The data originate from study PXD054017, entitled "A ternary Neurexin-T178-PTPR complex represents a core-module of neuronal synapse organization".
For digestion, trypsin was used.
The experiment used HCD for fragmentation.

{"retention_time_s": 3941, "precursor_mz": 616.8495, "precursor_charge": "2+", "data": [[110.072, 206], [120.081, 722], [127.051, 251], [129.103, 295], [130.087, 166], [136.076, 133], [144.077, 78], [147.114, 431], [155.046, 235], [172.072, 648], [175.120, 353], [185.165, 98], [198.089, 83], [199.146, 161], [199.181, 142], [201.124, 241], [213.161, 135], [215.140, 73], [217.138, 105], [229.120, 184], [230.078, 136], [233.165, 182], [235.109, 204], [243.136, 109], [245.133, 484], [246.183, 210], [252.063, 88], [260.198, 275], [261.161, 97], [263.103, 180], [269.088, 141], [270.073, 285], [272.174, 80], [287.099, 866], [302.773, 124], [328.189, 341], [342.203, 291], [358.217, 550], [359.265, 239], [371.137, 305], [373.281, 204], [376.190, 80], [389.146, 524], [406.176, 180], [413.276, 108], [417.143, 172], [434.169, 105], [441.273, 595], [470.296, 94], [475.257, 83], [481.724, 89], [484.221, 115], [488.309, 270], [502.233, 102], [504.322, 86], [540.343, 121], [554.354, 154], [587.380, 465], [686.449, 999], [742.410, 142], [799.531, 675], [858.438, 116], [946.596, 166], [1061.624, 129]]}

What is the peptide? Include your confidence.
GNDFIVVELVK
Assignment confidence: firm
Next best: none close

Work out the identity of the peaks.
147.114 y1, 246.183 y2, 359.265 y3, 488.309 y4, 587.380 y5, 686.449 y6, 799.531 y7, 946.596 y8, 1061.624 y9, 172.072 b2, 287.099 b3, 434.169 b4, 129.103 y1-H2O, 130.087 y1-NH3, 470.296 y4-H2O, 155.046 b2-NH3, 269.088 b3-H2O, 270.073 b3-NH3, 417.143 b4-NH3, 144.077 a2, 406.176 a4, 185.165 int. IV-CO, 199.146 int. VV, 201.124 int. VE-CO, 213.161 int. IV, 215.140 int. EL-CO, 229.120 int. VE, 230.078 int. ND, 233.165 int. FI-CO, 235.109 int. DF-CO, 243.136 int. EL, 261.161 int. FI, 263.103 int. DF, 328.189 int. VVE, 342.203 int. VEL, 376.190 int. DFI, 441.273 int. IVVE, 475.257 int. DFIV, 120.081 imm F

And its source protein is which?
Neurexin-1 (Nrxn1, Q9CS84, Mus musculus), residues 956 to 966; the same sequence is also encoded elsewhere (other genes: 2).

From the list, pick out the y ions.
y1, y2, y3, y4, y5, y6, y7, y8 and y9.

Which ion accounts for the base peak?
Assignment for m/z 686.449: y6, i.e. the last 6 residues (VVELVK), charge 1+.

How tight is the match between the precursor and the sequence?
Compared with the calculated m/z (616.8479), the error amounts to +2.6 ppm.